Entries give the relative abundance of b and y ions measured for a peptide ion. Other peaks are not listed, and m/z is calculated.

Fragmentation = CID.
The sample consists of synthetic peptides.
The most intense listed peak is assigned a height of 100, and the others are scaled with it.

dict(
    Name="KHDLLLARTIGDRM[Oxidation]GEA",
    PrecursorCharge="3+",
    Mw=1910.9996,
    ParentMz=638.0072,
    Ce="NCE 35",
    data=[
    (191.098,0.1,"b_3++"),
    (219.098,0.1,"y_2"),
    (266.161,1.8,"b_2"),
    (276.119,0.1,"y_3"),
    (290.131,0.1,"y_5++"),
    (304.182,0.1,"b_5++"),
    (376.156,0.3,"y_7++"),
    (381.188,1.4,"b_3"),
    (396.242,0.4,"b_7++"),
    (423.154,0.6,"y_4"),
    (432.698,0.4,"y_8++"),
    (474.293,1.2,"b_8++"),
    (494.272,1.2,"b_4"),
    (561.272,1.6,"y_10++"),
    (579.255,8.3,"y_5"),
    (581.359,4.9,"b_10++"),
    (596.791,5.8,"y_11++"),
    (607.356,2.0,"b_5"),
    (653.333,5.0,"y_12++"),
    (667.383,4.7,"b_12++"),
    (694.282,0.7,"y_6"),
    (709.875,8.6,"y_13++"),
    (720.440,1.0,"b_6"),
    (745.434,1.0,"b_13++"),
    (751.304,5.9,"y_7"),
    (766.417,22.5,"y_14++"),
    (818.951,0.8,"b_14++"),
    (823.930,59.4,"y_15++"),
    (847.462,1.9,"b_15++"),
    (864.388,1.8,"y_8"),
    (892.460,100.0,"y_16++"),
    (911.983,1.2,"b_16++"),
    (947.578,0.4,"b_8"),
    (965.436,0.9,"y_9"),
    (1048.626,0.2,"b_9"),
    (1121.537,0.1,"y_10"),
    (1161.710,0.2,"b_10"),
    (1192.574,0.1,"y_11"),
    (1333.759,0.1,"b_12")
]
)

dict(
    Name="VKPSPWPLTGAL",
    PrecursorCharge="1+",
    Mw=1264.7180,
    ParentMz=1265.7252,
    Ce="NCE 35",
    data=[
    (361.208,0.3,"y_4"),
    (412.255,2.8,"b_4"),
    (474.292,0.3,"y_5"),
    (509.308,1.4,"b_5"),
    (571.345,39.7,"y_6"),
    (695.388,9.9,"b_6"),
    (757.424,3.7,"y_7"),
    (792.440,1.4,"b_7"),
    (854.477,39.3,"y_8"),
    (905.524,6.4,"b_8"),
    (941.509,3.3,"y_9"),
    (1006.572,13.2,"b_9"),
    (1038.562,100.0,"y_10"),
    (1063.594,9.4,"b_10"),
    (1134.631,48.0,"b_11"),
    (1166.657,5.9,"y_11")
]
)

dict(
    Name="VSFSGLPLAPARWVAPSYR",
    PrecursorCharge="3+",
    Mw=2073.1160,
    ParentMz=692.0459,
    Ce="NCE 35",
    data=[
    (213.111,0.1,"y_3++"),
    (334.176,0.4,"b_3"),
    (338.182,0.1,"y_2"),
    (346.690,0.1,"y_6++"),
    (421.208,1.3,"b_4"),
    (425.214,0.1,"y_3"),
    (478.230,0.6,"b_5"),
    (517.780,0.4,"y_8++"),
    (522.267,1.2,"y_4"),
    (591.314,11.5,"b_6"),
    (593.304,3.3,"y_5"),
    (598.843,0.5,"b_12++"),
    (601.825,8.2,"y_10++"),
    (637.344,2.5,"y_11++"),
    (692.373,0.1,"y_6"),
    (741.417,3.1,"b_14++"),
    (742.412,100.0,"y_13++"),
    (776.935,0.8,"b_15++"),
    (798.954,7.3,"y_14++"),
    (801.451,0.8,"b_8"),
    (825.462,0.1,"b_16++"),
    (872.488,5.4,"b_9"),
    (878.452,0.4,"y_7"),
    (950.509,0.1,"b_18++"),
    (969.540,0.1,"b_10"),
    (988.031,2.3,"y_18++"),
    (1034.553,0.1,"y_8"),
    (1040.578,0.1,"b_11"),
    (1105.590,0.1,"y_9"),
    (1196.679,0.1,"b_12"),
    (1552.863,0.1,"b_15")
]
)

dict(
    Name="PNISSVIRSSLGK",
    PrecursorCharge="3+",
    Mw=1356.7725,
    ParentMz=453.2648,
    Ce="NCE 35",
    data=[
    (147.113,2.6,"y_1"),
    (159.113,1.4,"y_3++"),
    (204.134,3.9,"y_2"),
    (212.103,38.2,"b_2"),
    (246.145,0.1,"y_5++"),
    (317.218,1.2,"y_3"),
    (324.195,2.1,"y_6++"),
    (325.187,10.3,"b_3"),
    (380.737,6.1,"y_7++"),
    (404.250,1.9,"y_4"),
    (412.219,2.0,"b_4"),
    (430.272,8.2,"y_8++"),
    (434.256,3.8,"b_8++"),
    (473.788,44.9,"y_9++"),
    (477.772,1.1,"b_9++"),
    (491.282,3.0,"y_5"),
    (499.251,2.3,"b_5"),
    (517.304,81.2,"y_10++"),
    (521.288,3.0,"b_10++"),
    (573.846,100.0,"y_11++"),
    (577.830,1.5,"b_11++"),
    (598.320,2.3,"b_6"),
    (606.341,4.9,"b_12++"),
    (630.867,81.8,"y_12++"),
    (647.383,2.6,"y_6"),
    (711.404,0.2,"b_7"),
    (760.468,3.8,"y_7"),
    (859.536,0.9,"y_8"),
    (867.505,0.3,"b_8"),
    (946.568,1.1,"y_9"),
    (954.537,0.1,"b_9"),
    (1033.600,2.8,"y_10"),
    (1041.569,0.5,"b_10"),
    (1146.684,0.1,"y_11")
]
)

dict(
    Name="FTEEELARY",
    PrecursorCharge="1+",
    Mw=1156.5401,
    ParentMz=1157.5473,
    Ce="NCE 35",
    data=[
    (338.182,1.2,"y_2"),
    (378.166,0.6,"b_3"),
    (409.219,3.8,"y_3"),
    (507.209,4.7,"b_4"),
    (522.303,52.1,"y_4"),
    (636.251,12.0,"b_5"),
    (651.346,62.3,"y_5"),
    (749.335,9.8,"b_6"),
    (780.389,100.0,"y_6"),
    (820.372,12.6,"b_7"),
    (909.431,9.7,"y_7"),
    (976.473,91.4,"b_8"),
    (1010.479,7.3,"y_8")
]
)

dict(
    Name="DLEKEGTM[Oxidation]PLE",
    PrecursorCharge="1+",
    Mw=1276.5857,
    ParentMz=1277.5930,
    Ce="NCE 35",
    data=[
    (358.161,2.7,"b_3"),
    (358.197,2.7,"y_3"),
    (486.256,6.7,"b_4"),
    (505.233,5.8,"y_4"),
    (606.280,0.9,"y_5"),
    (615.298,28.0,"b_5"),
    (663.302,3.0,"y_6"),
    (672.320,10.2,"b_6"),
    (773.368,42.7,"b_7"),
    (792.344,15.1,"y_7"),
    (920.403,100.0,"b_8"),
    (920.439,100.0,"y_8"),
    (1017.456,3.4,"b_9"),
    (1049.482,15.5,"y_9"),
    (1130.540,58.0,"b_10"),
    (1162.566,44.4,"y_10")
]
)

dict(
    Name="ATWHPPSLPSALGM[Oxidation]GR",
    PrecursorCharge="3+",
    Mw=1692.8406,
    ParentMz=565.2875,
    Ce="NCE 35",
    data=[
    (173.092,0.8,"b_2"),
    (175.119,0.8,"y_1"),
    (190.092,0.1,"y_3++"),
    (232.140,1.6,"y_2"),
    (275.144,3.8,"y_5++"),
    (297.145,0.6,"b_5++"),
    (310.663,3.0,"y_6++"),
    (345.672,0.9,"b_6++"),
    (354.179,0.4,"y_7++"),
    (359.171,1.5,"b_3"),
    (379.176,5.0,"y_3"),
    (389.188,0.3,"b_7++"),
    (402.705,98.0,"y_8++"),
    (436.197,96.9,"y_4"),
    (445.730,7.9,"b_8++"),
    (459.247,4.3,"y_9++"),
    (494.256,9.9,"b_9++"),
    (496.230,4.2,"b_4"),
    (537.772,15.4,"b_10++"),
    (549.281,29.8,"y_5"),
    (551.290,5.7,"y_11++"),
    (573.291,21.4,"b_11++"),
    (593.283,1.1,"b_5"),
    (599.816,2.4,"y_12++"),
    (629.833,100.0,"b_12++"),
    (658.343,8.2,"b_13++"),
    (668.346,1.8,"y_13++"),
    (707.350,8.0,"y_7"),
    (731.861,6.7,"b_14++"),
    (760.372,2.4,"b_15++"),
    (761.385,9.3,"y_14++"),
    (777.368,3.2,"b_7"),
    (804.403,10.7,"y_8"),
    (811.909,0.1,"y_15++"),
    (890.452,63.2,"b_8"),
    (917.487,3.0,"y_9"),
    (987.505,0.3,"b_9"),
    (1004.519,0.2,"y_10"),
    (1074.537,0.9,"b_10"),
    (1145.574,4.9,"b_11"),
    (1198.625,0.1,"y_12"),
    (1258.658,0.1,"b_12")
]
)

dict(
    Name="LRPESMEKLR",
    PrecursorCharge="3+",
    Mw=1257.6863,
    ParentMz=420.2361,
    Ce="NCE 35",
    data=[
    (135.600,0.1,"b_2++"),
    (175.119,30.7,"y_1"),
    (184.126,1.2,"b_3++"),
    (208.653,4.9,"y_3++"),
    (248.648,14.2,"b_4++"),
    (270.192,19.2,"b_2"),
    (273.174,5.0,"y_4++"),
    (288.203,41.4,"y_2"),
    (292.164,17.2,"b_5++"),
    (338.694,15.5,"y_5++"),
    (357.684,46.9,"b_6++"),
    (367.245,5.6,"b_3"),
    (382.210,100.0,"y_6++"),
    (416.298,9.1,"y_3"),
    (422.205,0.1,"b_7++"),
    (486.253,11.5,"b_8++"),
    (495.258,51.6,"y_8++"),
    (496.288,65.0,"b_4"),
    (542.795,13.5,"b_9++"),
    (545.341,82.5,"y_4"),
    (573.308,19.7,"y_9++"),
    (583.320,50.4,"b_5"),
    (676.381,11.6,"y_5"),
    (714.360,26.8,"b_6"),
    (763.413,13.2,"y_6"),
    (843.403,16.6,"b_7"),
    (892.456,1.0,"y_7"),
    (971.498,0.9,"b_8"),
    (989.508,0.2,"y_8")
]
)

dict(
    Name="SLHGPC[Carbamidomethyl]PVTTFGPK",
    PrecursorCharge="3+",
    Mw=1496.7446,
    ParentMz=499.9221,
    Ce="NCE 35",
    data=[
    (147.113,0.4,"y_1"),
    (151.097,0.1,"y_3++"),
    (198.106,0.2,"b_4++"),
    (201.123,0.8,"b_2"),
    (224.631,0.2,"y_4++"),
    (244.166,0.6,"y_2"),
    (246.632,1.1,"b_5++"),
    (275.155,0.6,"y_5++"),
    (301.187,2.3,"y_3"),
    (325.679,3.8,"y_6++"),
    (326.647,26.0,"b_6++"),
    (338.182,1.4,"b_3"),
    (375.174,16.6,"b_7++"),
    (375.213,16.6,"y_7++"),
    (395.204,1.0,"b_4"),
    (423.740,70.1,"y_8++"),
    (424.708,100.0,"b_8++"),
    (448.255,3.9,"y_4"),
    (492.257,0.7,"b_5"),
    (525.755,1.9,"b_10++"),
    (549.303,10.1,"y_5"),
    (552.281,0.6,"y_10++"),
    (580.792,2.2,"y_11++"),
    (599.290,2.9,"b_11++"),
    (627.800,1.0,"b_12++"),
    (649.322,3.4,"y_12++"),
    (650.351,83.9,"y_6"),
    (652.287,44.0,"b_6"),
    (749.340,6.6,"b_7"),
    (749.419,6.6,"y_7"),
    (846.472,34.7,"y_8"),
    (848.408,7.9,"b_8"),
    (949.456,0.3,"b_9"),
    (1006.503,0.2,"y_9"),
    (1050.504,0.1,"b_10"),
    (1160.577,0.1,"y_11"),
    (1197.572,0.1,"b_11")
]
)

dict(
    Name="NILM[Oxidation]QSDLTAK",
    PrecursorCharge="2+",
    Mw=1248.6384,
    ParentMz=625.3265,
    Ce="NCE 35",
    data=[
    (218.150,3.4,"y_2"),
    (228.134,14.5,"b_2"),
    (274.158,0.1,"y_5++"),
    (319.198,9.2,"y_3"),
    (341.218,16.5,"b_3"),
    (381.703,0.3,"y_7++"),
    (432.282,6.6,"y_4"),
    (455.221,3.0,"y_8++"),
    (488.254,9.9,"b_4"),
    (511.763,85.0,"y_9++"),
    (547.309,6.7,"y_5"),
    (568.305,9.6,"y_10++"),
    (616.312,24.9,"b_5"),
    (634.341,13.8,"y_6"),
    (703.344,2.7,"b_6"),
    (762.399,27.3,"y_7"),
    (818.371,4.3,"b_7"),
    (909.435,58.6,"y_8"),
    (931.455,6.0,"b_8"),
    (1022.519,100.0,"y_9"),
    (1032.503,5.3,"b_9"),
    (1103.540,3.7,"b_10"),
    (1135.603,0.1,"y_10")
]
)